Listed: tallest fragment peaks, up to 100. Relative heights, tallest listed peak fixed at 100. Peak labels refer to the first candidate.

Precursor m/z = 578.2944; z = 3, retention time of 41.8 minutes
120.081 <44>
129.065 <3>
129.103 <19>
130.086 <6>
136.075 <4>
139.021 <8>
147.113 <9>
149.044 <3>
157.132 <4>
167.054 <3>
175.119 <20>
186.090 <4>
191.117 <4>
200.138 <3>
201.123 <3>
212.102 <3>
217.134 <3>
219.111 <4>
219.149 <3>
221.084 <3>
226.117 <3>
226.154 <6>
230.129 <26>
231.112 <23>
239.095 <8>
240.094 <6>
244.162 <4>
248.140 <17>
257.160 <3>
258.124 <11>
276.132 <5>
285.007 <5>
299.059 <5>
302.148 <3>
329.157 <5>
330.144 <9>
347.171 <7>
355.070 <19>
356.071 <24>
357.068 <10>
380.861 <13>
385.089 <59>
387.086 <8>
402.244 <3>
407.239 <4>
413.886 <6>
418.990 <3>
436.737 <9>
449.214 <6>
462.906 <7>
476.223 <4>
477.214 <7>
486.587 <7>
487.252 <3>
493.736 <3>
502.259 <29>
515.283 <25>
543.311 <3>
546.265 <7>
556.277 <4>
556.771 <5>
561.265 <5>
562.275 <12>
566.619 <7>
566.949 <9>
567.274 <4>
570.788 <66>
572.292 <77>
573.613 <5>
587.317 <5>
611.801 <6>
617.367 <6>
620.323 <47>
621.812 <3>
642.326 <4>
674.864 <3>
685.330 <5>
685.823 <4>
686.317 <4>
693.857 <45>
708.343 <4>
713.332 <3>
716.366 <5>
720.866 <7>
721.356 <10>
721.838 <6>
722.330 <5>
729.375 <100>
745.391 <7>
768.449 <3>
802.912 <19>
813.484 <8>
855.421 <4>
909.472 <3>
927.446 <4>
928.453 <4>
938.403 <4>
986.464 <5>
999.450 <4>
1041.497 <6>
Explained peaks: 175.119 is y1 | 402.244 is y4 | 716.366 is y7 | 436.737 is y8++ | 502.259 is y9++ | 570.788 is y10++ | 620.323 is y11++ | 693.857 is y12++ | 462.906 is y12+++ | 729.375 is y13++ | 486.587 is y13+++ | 802.912 is y14++ | 276.132 is b2 | 347.171 is b3 | 257.160 is y2-NH3 | 562.275 is y10-NH3++ | 611.801 is y11-NH3++ | 720.866 is y13-NH3++ | 258.124 is b2-H2O | 329.157 is b3-H2O | 330.144 is b3-NH3 | 476.223 is b4-H2O | 477.214 is b4-NH3 | 713.332 is b6-NH3 | 685.823 is b12-H2O++ | 686.317 is b12-NH3++ | 721.838 is b13-NH3++ | 248.140 is a2 | 572.292 is p-H2O+++ | 129.065 is AG internal | 191.117 is FA-CO internal | 219.111 is FA internal | 120.081 is imm(F)
Best candidate: QFAFVHMRENAGAVR
Posterior probability: 99%
Molecular formula: C76H117N25O20S; Monoisotopic mass: 1731.8627 Da; Intensity explained: 55%; Bonds covered: 10 of 14; Order not shown by the fragments: E9-A11, G12-V14

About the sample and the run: Sample source (organism): Mus musculus. Recorded for this sample: strain: NRAS-mutated mouse melanoma cells; material: cultured melanoma cells; medium: HAM F-12 with 10% fetal bovine serum; extract: anti-ARAF immunoprecipitation, on-bead tryptic digest. Protease: trypsin. Fragmentation was carried out by HCD, with Q Exactive HF-X as the instrument.